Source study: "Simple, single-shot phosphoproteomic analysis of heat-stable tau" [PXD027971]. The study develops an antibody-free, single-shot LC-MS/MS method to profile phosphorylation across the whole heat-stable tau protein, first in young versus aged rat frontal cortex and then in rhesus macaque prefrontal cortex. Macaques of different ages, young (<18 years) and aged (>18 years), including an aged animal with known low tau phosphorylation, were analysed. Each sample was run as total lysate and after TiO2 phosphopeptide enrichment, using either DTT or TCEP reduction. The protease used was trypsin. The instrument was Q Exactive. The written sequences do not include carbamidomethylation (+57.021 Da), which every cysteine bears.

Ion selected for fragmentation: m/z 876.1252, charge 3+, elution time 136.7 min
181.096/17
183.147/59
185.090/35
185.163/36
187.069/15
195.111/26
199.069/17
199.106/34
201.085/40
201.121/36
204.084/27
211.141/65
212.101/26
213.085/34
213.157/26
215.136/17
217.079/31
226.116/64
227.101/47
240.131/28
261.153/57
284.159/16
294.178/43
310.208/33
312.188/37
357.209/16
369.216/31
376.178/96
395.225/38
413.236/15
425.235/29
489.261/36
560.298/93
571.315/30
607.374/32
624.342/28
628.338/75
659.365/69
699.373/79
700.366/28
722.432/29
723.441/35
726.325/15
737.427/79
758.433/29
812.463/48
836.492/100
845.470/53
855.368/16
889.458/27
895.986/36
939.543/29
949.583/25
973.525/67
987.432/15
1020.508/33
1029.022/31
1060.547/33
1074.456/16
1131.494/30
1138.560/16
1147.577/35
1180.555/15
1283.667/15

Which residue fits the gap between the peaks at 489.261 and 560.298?
For a gap of 71.037, the match is alanine (A), with residue mass 71.037.

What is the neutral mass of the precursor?
That works out to 2625.354 Da: (m/z − 1.00728) × 3.

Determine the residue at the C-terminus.
Lysine (K).

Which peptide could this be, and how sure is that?
VLPLTTPLVDGEDESSGASVVAIDNK
Probability correct: 90%

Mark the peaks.
376.178 is y3, 560.298 is y5, 659.365 is y6, 973.525 is y10, 261.153 is y2, 845.470 is y8, 294.178 is internal-PLT-H2O, 312.188 is internal-PLT, 489.261 is y4, 185.163 is a2, 1147.577 is y12, 310.208 is b3, 1060.547 is y11, 607.374 is b6-H2O, 425.235 is internal-PLVD, 722.432 is b7, 758.433 is y7, 213.157 is b2, 357.209 is internal-ASVV, 413.236 is internal-PLTT

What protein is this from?
TSC22 domain family protein 1 (Tsc22d1, P62501, Rattus norvegicus), residues 935 to 960.

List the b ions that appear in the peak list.
b2, b3 and b7.

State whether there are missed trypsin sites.
Zero missed sites.